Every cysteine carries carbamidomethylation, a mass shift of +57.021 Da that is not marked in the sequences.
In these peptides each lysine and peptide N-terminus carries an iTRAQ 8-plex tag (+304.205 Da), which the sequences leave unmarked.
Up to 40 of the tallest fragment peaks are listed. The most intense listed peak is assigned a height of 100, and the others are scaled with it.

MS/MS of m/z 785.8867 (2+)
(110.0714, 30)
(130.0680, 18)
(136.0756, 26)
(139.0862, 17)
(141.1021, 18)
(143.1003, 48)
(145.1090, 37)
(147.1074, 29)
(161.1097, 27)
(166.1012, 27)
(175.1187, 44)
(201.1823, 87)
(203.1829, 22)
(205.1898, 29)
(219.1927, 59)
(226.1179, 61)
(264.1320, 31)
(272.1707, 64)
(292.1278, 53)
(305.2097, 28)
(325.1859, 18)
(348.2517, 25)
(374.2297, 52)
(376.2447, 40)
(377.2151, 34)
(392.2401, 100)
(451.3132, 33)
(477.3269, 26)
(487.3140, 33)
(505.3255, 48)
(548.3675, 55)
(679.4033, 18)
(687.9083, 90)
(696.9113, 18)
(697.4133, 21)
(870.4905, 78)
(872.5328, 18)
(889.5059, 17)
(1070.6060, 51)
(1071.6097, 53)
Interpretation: SIPS(ph)HLS(ph)IPR
P(correct): 0.85
Lower-ranked matches: something else (confidence 0.15)
Formula: C56[13C]7H109N18[15N]O23P2; Calculated monoisotopic mass: 1569.7624 Da; Matched intensity: 22%; Bonds covered: 4 of 9; Measured neutral mass: 1569.759 Da
Peak annotations:
175.1187: y1
272.1707: y2
392.2401: b1
505.3255: b2
487.3140: b2-H2O
477.3269: a2
110.0714: immonium H

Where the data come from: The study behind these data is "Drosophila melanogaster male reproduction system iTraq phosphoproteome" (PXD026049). This sample is of Drosophila melanogaster origin. The sample: material: male reproductive system (testis, accessory gland, ejaculatory duct, ejaculatory bulb); extract: TiO2 phosphopeptide enrichment; mixed conditions: Wolbachia wMel-infected and uninfected males, 3 replicates each. Enzyme used for proteolysis: trypsin. The spectra come from Q Exactive HF, and fragmentation was by HCD.